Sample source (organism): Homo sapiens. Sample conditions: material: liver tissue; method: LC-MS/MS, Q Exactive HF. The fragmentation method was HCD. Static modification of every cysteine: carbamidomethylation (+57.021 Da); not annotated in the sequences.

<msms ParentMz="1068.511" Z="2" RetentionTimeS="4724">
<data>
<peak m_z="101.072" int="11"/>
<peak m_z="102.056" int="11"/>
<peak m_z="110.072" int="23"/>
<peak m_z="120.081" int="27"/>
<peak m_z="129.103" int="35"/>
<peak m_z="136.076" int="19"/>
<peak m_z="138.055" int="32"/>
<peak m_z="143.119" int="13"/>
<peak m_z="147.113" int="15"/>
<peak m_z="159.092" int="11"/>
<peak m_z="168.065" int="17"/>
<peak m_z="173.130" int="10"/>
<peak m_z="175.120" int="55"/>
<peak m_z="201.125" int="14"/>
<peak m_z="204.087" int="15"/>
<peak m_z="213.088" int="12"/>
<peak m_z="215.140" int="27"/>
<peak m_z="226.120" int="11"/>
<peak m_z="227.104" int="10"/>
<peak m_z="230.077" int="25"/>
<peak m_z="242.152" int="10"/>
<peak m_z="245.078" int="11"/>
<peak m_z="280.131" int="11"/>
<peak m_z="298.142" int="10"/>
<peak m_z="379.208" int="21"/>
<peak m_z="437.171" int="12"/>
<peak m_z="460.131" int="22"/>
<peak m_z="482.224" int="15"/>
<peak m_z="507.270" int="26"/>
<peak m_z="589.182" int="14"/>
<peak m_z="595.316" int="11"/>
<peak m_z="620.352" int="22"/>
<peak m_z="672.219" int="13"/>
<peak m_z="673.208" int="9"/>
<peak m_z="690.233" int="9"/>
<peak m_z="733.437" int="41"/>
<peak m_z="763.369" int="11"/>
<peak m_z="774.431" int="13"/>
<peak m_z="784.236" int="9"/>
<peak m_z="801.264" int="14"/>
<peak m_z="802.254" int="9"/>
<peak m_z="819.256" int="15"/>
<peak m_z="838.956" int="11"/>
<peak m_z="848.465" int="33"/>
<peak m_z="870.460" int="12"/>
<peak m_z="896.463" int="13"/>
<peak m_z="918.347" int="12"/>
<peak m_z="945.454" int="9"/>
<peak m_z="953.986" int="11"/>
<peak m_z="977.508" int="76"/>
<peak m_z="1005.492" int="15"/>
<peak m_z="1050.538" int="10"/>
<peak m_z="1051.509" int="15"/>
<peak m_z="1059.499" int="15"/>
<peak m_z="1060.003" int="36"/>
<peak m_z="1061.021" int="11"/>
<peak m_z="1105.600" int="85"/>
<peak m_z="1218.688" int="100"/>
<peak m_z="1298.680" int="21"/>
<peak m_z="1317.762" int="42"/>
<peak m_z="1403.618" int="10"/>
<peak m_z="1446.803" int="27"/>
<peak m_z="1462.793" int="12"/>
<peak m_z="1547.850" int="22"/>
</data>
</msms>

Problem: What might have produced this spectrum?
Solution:
1. NDDDETEVLKEDIIQGFR, 0.99

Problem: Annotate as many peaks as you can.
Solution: 175.120 y1+ | 379.208 y3+ | 507.270 y4+ | 620.352 y5+ | 733.437 y6+ | 848.465 y7+ | 977.508 y8+ | 1105.600 y9+ | 1218.688 y10+ | 1317.762 y11+ | 1446.803 y12+ | 1547.850 y13+ | 774.431 y13++ | 838.956 y14++ | 896.463 y15++ | 953.986 y16++ | 230.077 b2+ | 460.131 b4+ | 589.182 b5+ | 690.233 b6+ | 819.256 b7+ | 918.347 b8+ | 945.454 y16-NH3++ | 672.219 b6-H2O+ | 673.208 b6-NH3+ | 801.264 b7-H2O+ | 1059.499 precursor-H2O++ | 1060.003 precursor-NH3++ | 242.152 int. IQ | 245.078 int. DE | 101.072 imm. Q | 102.056 imm. E | 120.081 imm. F